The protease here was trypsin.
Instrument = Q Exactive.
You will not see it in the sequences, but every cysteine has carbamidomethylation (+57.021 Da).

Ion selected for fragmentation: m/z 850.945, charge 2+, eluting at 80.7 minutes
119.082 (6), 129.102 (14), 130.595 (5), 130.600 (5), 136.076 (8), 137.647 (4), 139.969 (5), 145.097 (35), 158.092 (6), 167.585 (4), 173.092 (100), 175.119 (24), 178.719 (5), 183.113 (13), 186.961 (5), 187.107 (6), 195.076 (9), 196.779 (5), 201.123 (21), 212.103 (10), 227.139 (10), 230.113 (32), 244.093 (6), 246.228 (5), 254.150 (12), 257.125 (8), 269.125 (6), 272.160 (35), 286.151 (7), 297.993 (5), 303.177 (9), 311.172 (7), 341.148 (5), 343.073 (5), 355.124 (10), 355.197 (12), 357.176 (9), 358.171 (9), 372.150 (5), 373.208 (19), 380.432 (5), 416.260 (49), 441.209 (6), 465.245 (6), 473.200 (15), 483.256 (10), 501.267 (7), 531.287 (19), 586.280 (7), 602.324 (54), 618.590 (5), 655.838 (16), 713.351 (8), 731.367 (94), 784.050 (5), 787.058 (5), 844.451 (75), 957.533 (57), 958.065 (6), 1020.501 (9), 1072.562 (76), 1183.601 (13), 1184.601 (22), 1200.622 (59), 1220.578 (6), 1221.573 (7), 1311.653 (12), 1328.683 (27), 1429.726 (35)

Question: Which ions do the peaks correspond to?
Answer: {"175.119": "y1 +R", "303.177": "y2 +Q", "416.260": "y3 +L", "531.287": "y4 +D", "602.324": "y5 +A", "731.367": "y6 +E", "844.451": "y7 +I", "957.533": "y8 +L", "1072.562": "y9 +D", "1200.622": "y10 +Q", "1328.683": "y11 +Q", "1429.726": "y12 +T", "173.092": "b2 +TA", "272.160": "b3 +V", "373.208": "b4 +T", "501.267": "b5 +Q", "158.092": "y1-NH3", "286.151": "y2-NH3", "713.351": "y6-H2O", "1183.601": "y10-NH3", "1311.653": "y11-NH3", "655.838": "y11-H2O++", "254.150": "b3-H2O", "355.197": "b4-H2O", "483.256": "b5-H2O", "145.097": "a2", "183.113": "internal VT-H2O", "201.123": "internal VT", "212.103": "internal TQ-H2O", "230.113": "internal TQ", "244.093": "internal QD", "257.125": "internal QQ", "357.176": "internal QDL", "358.171": "internal TQQ", "372.150": "internal QQD", "473.200": "internal TQQD"}

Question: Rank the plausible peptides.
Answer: TAVTQQDLIEADLQR, 99%